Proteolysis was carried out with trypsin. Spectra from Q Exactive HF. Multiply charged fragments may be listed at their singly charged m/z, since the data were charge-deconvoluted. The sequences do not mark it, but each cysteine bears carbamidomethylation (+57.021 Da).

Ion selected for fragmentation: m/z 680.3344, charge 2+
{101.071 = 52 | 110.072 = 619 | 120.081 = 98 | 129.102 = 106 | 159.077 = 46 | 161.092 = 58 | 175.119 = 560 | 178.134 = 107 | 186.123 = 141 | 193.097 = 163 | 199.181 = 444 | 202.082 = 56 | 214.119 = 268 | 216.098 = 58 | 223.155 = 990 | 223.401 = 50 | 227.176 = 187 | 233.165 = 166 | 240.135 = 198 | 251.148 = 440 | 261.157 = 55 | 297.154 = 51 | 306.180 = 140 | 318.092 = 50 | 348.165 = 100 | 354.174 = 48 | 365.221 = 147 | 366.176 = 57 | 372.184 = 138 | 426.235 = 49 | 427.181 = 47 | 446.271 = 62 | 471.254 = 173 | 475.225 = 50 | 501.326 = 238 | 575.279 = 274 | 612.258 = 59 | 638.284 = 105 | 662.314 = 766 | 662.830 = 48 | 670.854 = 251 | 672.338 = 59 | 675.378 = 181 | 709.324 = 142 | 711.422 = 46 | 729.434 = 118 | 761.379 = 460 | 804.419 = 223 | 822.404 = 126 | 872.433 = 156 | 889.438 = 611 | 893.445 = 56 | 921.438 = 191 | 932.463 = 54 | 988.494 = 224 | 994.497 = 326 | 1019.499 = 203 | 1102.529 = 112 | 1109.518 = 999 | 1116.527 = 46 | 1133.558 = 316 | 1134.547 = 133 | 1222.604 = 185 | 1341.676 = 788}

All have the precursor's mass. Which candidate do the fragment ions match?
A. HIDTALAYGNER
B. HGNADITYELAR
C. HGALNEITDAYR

Answer: A
Count the b and y ions that match: 11 for A, 3 for B and 2 for C.

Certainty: confident
Ion assignments: 175.119: y1, 475.225: y4, 638.284: y5, 709.324: y6, 822.404: y7, 893.445: y8, 994.497: y9, 1109.518: y10, 1222.604: y11, 251.148: b2, 366.176: b3, 348.165: b3-H2O, 223.155: a2, 110.072: immonium H